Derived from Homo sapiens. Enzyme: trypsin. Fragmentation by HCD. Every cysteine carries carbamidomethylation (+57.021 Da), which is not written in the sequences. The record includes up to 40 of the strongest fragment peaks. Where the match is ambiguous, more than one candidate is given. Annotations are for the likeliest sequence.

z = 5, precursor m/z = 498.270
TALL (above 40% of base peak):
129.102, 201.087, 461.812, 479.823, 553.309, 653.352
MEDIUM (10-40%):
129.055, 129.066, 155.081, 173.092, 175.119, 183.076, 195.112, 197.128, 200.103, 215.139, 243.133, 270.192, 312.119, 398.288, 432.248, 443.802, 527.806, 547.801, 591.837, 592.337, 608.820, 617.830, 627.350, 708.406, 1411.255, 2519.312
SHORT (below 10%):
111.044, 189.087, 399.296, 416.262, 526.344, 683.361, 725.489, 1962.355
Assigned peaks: y1 +R = 175.119, y3 +LQ = 416.262, y6²⁺ +QYR = 432.248, y8²⁺ +IE = 553.309, y9²⁺ +E = 617.830, y10²⁺ +A = 653.352, b2 +RL = 270.192, b3 +K = 398.288, b4 +Q = 526.344, b6 +AK = 725.489, b9²⁺ +EEA = 527.806, b10²⁺ +Q = 591.837, b11²⁺ +A = 627.350, y9-H2O²⁺ = 608.820, b12-NH3²⁺ = 683.361, EA-CO internal = 173.092, EA-H2O internal = 183.076, QA internal = 200.103, EA internal = 201.087, EI-CO internal = 215.139, EI internal = 243.133, b10²⁺+i = 592.337
Match: RLKQAKEEAQAEIEQYRLQR
Posterior probability: 0.90
Modifications: none; Theoretical neutral mass: 2486.3354 Da; Explained intensity: 58%; Backbone bonds with an ion: 11 of 19; Species: Homo sapiens; Measured neutral mass: 2486.314 Da; Residues whose order the peaks leave open: R1-L2, A5-K6, E7-A9, I13-E14, Q15-R17, L18-Q19